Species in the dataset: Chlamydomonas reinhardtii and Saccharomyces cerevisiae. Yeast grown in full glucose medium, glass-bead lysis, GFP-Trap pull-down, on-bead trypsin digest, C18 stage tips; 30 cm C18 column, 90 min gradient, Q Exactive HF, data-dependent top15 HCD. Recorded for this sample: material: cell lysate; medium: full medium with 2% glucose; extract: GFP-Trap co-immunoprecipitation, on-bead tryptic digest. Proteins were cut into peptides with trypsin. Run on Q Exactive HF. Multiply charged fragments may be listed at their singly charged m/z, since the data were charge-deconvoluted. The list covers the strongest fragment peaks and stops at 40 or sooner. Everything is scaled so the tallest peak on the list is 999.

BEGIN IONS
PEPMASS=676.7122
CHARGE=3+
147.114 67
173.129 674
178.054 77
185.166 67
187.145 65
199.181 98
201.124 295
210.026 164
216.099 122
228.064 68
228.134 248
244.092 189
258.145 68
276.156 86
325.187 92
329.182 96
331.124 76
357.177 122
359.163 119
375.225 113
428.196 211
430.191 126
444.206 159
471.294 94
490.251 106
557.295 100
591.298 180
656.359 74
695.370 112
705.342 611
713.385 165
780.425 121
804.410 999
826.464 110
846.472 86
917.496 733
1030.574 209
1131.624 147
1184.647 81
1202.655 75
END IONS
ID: SIQDIVGLATLIVNTDVEK (prob. 99%)
Modified residues: none
Elemental formula: C89H154N22O31
Calculated monoisotopic mass: 2027.1150 Da
Explained intensity: 80%
Source protein: Signal recognition particle subunit SRP21 (SRP21, P32342)
Location: 107-125
Species: Saccharomyces cerevisiae
Neutral mass: 2027.115 Da
Peaks accounted for: y1 +K = 147.114; y2 +E = 276.156; y3 +V = 375.225; y4 +D = 490.251; y5 +T = 591.298; y6 +N = 705.342; y7 +V = 804.410; y8 +I = 917.496; y9 +L = 1030.574; y10 +T = 1131.624; y11 +A = 1202.655; b2 +SI = 201.124; b3 +Q = 329.182; b4 +D = 444.206; b5 +I = 557.295; b6 +V = 656.359; b7 +G = 713.385; b8 +L = 826.464; y2-H2O = 258.145; y11-H2O = 1184.647; b7-H2O = 695.370; a2 = 173.129; int(NT) = 216.099; int(QD) = 244.092; int(NTD) = 331.124; int(IQD) = 357.177; int(VNTD) = 430.191